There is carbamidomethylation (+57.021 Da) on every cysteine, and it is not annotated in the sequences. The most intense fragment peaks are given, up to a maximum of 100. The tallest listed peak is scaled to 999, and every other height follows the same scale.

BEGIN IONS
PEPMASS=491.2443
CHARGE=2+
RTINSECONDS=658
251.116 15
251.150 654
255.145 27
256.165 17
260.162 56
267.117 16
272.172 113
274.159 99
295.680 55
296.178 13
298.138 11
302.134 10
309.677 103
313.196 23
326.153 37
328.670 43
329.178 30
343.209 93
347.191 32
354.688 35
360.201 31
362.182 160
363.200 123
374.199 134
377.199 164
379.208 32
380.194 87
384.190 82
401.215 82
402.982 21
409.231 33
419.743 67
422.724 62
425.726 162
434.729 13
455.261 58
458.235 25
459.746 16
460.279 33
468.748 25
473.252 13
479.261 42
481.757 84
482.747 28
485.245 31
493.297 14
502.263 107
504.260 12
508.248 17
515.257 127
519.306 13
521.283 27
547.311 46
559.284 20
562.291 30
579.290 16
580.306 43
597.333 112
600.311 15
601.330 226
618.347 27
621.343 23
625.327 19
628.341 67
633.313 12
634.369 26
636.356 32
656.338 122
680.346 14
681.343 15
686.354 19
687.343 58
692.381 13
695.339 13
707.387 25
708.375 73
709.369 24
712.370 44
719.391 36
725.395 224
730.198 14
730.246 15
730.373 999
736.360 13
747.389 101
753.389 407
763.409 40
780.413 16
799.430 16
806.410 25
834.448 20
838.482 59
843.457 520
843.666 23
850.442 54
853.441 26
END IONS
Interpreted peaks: 255.145 y2-NH3, 272.172 y2, 326.153 b3, 328.670 y6++, 377.199 y7++, 384.190 y3-NH3, 401.215 y3, 425.726 y8++, 559.284 y5, 656.338 y6, 736.360 y7-NH3, 753.389 y7, 850.442 y8
Top candidate: MPPPSAEPR 99%
Modified residues: none; Molecular formula: C42H68N12O13S; Error: -0.9 ppm; From protein: Serine-threonine protein kinase (MXAN_1088, Q1DDC5); Species: Myxococcus xanthus; Order not shown by the fragments: S5-A6, P8-R9

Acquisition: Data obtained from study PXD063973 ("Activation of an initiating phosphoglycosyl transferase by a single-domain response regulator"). Sample source (organism): Myxococcus xanthus DK 1622. Experimental condition: strain: DK1622 background; material: cells. The proteins had been digested by trypsin. Setup: Orbitrap Exploris 480, HCD.